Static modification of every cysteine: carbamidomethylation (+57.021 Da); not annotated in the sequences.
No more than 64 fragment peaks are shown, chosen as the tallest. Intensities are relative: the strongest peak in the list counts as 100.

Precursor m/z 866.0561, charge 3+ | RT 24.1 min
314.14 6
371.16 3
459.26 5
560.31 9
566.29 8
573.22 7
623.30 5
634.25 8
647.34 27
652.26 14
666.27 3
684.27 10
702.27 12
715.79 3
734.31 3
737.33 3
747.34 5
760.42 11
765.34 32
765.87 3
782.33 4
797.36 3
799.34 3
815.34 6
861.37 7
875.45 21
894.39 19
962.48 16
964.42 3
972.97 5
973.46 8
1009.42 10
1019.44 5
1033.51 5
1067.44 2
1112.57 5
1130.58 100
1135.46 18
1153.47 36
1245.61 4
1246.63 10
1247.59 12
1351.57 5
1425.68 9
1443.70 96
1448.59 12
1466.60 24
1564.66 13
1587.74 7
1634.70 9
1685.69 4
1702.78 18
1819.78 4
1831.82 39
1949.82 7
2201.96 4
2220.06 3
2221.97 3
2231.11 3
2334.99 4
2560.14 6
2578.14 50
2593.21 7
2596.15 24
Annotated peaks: internal PTD at 314.14, internal DPAS at 371.16, y4 at 459.26, y5 at 560.31, y12 2+ at 623.30, b6-H2O at 634.25, y6 at 647.34, b6 at 652.26, b7-H2O at 747.34, y7 at 760.42, b7 at 765.34, y15 2+ at 765.87, y8 at 875.45, b8 at 894.39, y9 at 962.48, y19 2+ at 972.97, y19 2+ 13C at 973.46, b9 at 1009.42, y10 at 1033.51, y11-H2O at 1112.57, y11 at 1130.58, b11-H2O at 1135.46, b11 at 1153.47, y12 at 1245.61, b13 at 1351.57, y14-H2O at 1425.68, y14 at 1443.70, b14-H2O at 1448.59, b14 at 1466.60, y16 at 1587.74, b16 at 1634.70, y17 at 1702.78, y18 at 1831.82, b19 at 1949.82, b22-NH3 at 2221.97, b23-H2O at 2334.99
Putative peptide: YSDGTQIEDGSPTDPASDLSTTNPK (99%)
Modifications: none
Molecular formula: C107H166N28O47
Precursor mass error: +0.2 ppm
Share of listed intensity explained: 73%
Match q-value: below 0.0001
Source protein: Uncharacterized protein (AM588_10001243, W2KKM9)
Protein positions: 93-117
Taxon: Phytophthora nicotianae
Precursor neutral mass: 2595.146 Da
Residues whose order the peaks leave open: Y1-Q6, P12-T13, T22-K25

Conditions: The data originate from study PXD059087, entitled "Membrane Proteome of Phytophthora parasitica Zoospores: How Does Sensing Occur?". The origin of the sample is Phytophthora nicotianae. Proteolysis was carried out with trypsin. The spectra were recorded on timsTOF Pro.